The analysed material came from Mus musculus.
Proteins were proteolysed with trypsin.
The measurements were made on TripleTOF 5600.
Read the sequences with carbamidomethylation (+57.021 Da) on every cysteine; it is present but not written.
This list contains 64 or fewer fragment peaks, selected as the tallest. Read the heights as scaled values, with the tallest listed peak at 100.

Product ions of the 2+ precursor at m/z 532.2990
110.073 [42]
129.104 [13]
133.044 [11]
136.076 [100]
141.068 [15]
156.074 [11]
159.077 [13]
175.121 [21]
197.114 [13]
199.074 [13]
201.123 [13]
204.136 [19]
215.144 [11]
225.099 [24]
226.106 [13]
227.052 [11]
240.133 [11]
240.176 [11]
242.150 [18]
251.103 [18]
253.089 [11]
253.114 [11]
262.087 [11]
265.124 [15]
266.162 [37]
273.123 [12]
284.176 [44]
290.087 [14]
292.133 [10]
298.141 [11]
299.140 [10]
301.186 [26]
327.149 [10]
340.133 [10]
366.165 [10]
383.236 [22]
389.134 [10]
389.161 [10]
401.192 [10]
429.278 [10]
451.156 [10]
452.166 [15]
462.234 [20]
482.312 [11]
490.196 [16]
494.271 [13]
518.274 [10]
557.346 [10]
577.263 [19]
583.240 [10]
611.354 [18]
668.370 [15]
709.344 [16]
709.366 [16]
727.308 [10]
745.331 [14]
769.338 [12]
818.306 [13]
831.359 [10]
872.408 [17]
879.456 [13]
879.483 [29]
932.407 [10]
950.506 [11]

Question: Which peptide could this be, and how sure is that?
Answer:
1. LAGISQGVYR (very high)

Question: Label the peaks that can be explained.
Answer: 175.121 is y1; 494.271 is y4; 709.366 is y6; 879.456 is y8; 950.506 is y9; 242.150 is b3; 136.076 is imm(Y)